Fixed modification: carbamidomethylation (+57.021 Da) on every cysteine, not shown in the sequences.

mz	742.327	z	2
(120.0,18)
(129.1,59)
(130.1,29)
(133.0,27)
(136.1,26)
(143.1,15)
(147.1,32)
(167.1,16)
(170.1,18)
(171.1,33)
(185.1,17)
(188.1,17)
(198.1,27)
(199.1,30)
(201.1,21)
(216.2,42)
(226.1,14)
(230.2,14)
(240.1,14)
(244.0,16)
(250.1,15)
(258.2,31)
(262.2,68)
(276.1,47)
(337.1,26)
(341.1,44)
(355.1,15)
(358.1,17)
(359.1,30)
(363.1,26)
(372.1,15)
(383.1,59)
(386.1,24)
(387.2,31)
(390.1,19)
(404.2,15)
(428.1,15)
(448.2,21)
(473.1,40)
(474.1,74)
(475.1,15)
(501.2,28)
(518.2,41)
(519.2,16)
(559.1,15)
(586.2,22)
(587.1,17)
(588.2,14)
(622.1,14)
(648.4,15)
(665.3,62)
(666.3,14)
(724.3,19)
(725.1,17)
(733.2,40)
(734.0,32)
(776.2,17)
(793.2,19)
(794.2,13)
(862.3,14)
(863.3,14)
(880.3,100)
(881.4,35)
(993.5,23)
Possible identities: {"QSCDISQFNQEK": "99%"}
Modifications: only the fixed ones; Chemical formula: C60H94N18O24S; Matched intensity: 54%; Bond coverage: 9 of 11; Residues the ladder does not order: Q1-S2, C3-D4
Assignments:
mz,ion
147.1,y(1)
276.1,y(2)
404.2,y(3)
518.2,y(4)
665.3,y(5)
793.2,y(6)
880.3,y(7)
993.5,y(8)
216.2,b(2)
129.1,y(1)-H2O
386.1,y(3)-H2O
387.2,y(3)-NH3
501.2,y(4)-NH3
863.3,y(7)-NH3
198.1,b(2)-H2O
199.1,b(2)-NH3
358.1,b(3)-H2O
359.1,b(3)-NH3
473.1,b(4)-H2O
474.1,b(4)-NH3
586.2,b(5)-H2O
188.1,a(2)
733.2,p-H2O++
120.0,imm. F
475.1,b(4)-NH3 isotope
519.2,y(4) isotope
666.3,y(5) isotope
881.4,y(7) isotope

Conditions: The sample was taken from Plasmodium berghei anka. Conditions of this sample: strain: ANKA. Expect fragment mass errors of up to 0.5 m/z.